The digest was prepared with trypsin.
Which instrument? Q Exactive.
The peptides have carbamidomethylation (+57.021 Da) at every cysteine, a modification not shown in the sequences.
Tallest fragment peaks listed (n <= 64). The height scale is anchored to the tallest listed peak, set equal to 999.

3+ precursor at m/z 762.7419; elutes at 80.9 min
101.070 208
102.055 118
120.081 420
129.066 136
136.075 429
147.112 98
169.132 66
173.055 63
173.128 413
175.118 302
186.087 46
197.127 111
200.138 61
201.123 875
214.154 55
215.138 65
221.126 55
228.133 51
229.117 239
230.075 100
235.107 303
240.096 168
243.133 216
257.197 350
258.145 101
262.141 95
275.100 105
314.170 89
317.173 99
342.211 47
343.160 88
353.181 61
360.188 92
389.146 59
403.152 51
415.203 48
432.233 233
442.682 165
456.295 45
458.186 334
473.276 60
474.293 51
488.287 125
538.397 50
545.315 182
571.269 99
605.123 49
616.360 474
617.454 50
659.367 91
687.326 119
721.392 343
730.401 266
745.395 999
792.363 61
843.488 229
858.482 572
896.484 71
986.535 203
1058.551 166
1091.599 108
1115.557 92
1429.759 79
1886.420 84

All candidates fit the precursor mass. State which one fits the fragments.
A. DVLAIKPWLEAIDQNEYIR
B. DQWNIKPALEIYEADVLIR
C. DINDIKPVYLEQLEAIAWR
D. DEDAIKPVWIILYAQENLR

DINDIKPVYLEQLEAIAWR, option C. The b and y ions that match come to 1 for A, 2 for B, 12 for C and 1 for D.

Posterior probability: 0.99
Assigned peaks: 175.12 = y_1 | 432.23 = y_3 | 545.32 = y_4 | 616.36 = y_5 | 745.40 = y_6 | 858.48 = y_7 | 986.54 = y_8 | 229.12 = b_2 | 343.16 = b_3 | 458.19 = b_4 | 571.27 = b_5 | 1058.55 = b_9 | 415.20 = y_3-NH3 | 201.12 = a_2 | 169.13 = internal PV-CO | 197.13 = internal PV | 200.14 = internal IN-CO | 215.14 = internal LE-CO | 228.13 = internal IN | 230.08 = internal ND | 243.13 = internal LE | 314.17 = internal LEA | 360.19 = internal PVY | 473.28 = internal PVYL | 488.29 = internal KPVY | 101.07 = imm Q | 102.06 = imm E | 136.08 = imm Y